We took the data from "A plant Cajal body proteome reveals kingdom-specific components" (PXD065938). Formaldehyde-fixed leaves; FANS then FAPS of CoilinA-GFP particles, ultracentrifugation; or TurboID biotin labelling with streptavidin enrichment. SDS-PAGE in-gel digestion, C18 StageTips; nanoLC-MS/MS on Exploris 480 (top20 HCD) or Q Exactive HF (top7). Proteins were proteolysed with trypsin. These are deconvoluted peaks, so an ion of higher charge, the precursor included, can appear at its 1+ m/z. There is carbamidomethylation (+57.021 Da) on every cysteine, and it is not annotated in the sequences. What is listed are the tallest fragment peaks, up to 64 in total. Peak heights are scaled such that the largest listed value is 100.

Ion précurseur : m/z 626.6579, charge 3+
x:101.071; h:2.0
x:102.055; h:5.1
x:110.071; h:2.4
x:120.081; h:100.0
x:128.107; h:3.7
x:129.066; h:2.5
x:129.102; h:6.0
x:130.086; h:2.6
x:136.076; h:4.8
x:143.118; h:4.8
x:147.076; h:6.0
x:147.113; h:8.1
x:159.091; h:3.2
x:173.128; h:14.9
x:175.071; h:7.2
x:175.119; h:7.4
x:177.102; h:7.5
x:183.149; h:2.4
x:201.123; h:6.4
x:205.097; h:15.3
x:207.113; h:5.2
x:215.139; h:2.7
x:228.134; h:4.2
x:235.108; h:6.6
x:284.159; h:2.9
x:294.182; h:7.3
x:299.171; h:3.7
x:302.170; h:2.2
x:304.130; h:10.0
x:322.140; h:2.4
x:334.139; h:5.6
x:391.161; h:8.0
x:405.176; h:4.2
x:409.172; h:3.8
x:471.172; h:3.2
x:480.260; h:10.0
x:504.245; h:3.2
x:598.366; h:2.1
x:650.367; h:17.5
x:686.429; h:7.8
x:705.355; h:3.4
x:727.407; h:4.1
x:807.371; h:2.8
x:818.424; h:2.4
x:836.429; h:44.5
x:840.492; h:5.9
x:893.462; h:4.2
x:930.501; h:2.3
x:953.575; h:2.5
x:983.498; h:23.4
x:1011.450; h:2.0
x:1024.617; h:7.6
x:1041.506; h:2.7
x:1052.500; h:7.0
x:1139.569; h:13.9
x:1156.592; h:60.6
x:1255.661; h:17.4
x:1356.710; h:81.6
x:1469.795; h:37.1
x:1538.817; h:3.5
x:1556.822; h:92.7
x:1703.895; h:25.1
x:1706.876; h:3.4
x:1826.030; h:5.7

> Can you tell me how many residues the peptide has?
16 amino acid residues.

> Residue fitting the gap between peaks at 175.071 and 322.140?
The residue matching the gap of 147.069 is phenylalanine (F), residue mass 147.068.

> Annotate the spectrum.
175.119 is y1 +R; 686.429 is y5; 930.501 is y7 +ED; 1156.592 is y9 +PE; 1255.661 is y10 +V; 1356.710 is y11 +T; 1469.795 is y12 +I; 1556.822 is y13 +S; 1703.895 is y14 +F; 175.071 is b2 +SS; 322.140 is b3 +F; 409.172 is b4 +S; 1139.569 is y9-NH3; 1538.817 is y13-H2O; 304.130 is b3-H2O; 391.161 is b4-H2O; 504.245 is b5-H2O; 147.076 is a2; 173.128 is SI-CO internal; 201.123 is SI internal; 207.113 is SF-CO internal; 215.139 is IT internal; 235.108 is SF internal; 284.159 is SIT-H2O internal; 302.170 is SIT internal; 471.172 is PEED internal; 102.055 is imm(E); 120.081 is imm(F)

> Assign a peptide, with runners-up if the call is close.
SSFSITVPEEDLEIRR 99%

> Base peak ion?
m/z 120.081: imm(F), the immonium ion of phenylalanine.

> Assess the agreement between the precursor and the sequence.
Error in ppm: -0.6 (calculated m/z 626.6583).

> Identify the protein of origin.
A-kinase anchor protein 17A (LOC104242649, A0A1U7YB51, Nicotiana sylvestris), residues 58 to 73 (not unique: other genes encoding it, 1).

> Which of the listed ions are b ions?
b2, b3 and b4.